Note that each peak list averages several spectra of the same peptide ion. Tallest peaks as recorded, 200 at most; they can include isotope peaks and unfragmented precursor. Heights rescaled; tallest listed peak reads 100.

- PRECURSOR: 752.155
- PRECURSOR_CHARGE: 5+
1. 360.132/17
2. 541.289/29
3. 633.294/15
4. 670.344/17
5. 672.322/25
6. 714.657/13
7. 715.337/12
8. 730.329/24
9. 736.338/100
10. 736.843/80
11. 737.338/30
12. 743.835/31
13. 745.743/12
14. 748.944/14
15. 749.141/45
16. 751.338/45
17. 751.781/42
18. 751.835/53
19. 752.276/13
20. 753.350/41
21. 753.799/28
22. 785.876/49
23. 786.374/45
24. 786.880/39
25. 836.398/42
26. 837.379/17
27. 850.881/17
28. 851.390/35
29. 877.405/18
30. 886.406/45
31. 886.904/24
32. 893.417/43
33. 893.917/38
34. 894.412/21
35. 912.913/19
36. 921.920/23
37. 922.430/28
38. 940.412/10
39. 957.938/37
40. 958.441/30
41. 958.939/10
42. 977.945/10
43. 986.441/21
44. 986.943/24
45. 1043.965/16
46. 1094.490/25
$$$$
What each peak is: 541.289 (y5+) | 670.344 (y6+ +E) | 736.338 (y13++) | 785.876 (y14++ +V) | 836.398 (y15++ +T) | 893.417 (y16++ +N) | 957.938 (y17++ +E) | 360.132 (b3+ +TEE) | 743.835 (b13++) | 850.881 (b15++ +VD) | 886.406 (b16++ +A) | 921.920 (b17++ +A) | 986.441 (b18++ +E) | 877.405 (b16-H2O++) | 912.913 (b17-H2O++) | 977.945 (b18-NH3++) | 736.843 (y13++ isotope) | 737.338 (y13++ 2nd isotope) | 786.374 (y14++ isotope) | 786.880 (y14++ 2nd isotope) | 851.390 (b15++ isotope) | 886.904 (b16++ isotope) | 893.917 (y16++ isotope) | 894.412 (y16++ 2nd isotope) | 922.430 (b17++ isotope) | 958.441 (y17++ isotope) | 958.939 (y17++ 2nd isotope) | 986.943 (b18++ isotope)
Assignment: TEEVEDKKEEAPTVDAAENTVEGDDKKEEPPAEK
Reliability: 0.90
PTMs: none
Formula: C156H250N40O67
Intensity explained: 67%
Order not fixed by the main ion series: T1-E3, V4-T13, V14-D15, E22-E28, P30-K34

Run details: In terms of species, the sample is from Zea mays. The method of fragmentation was CID.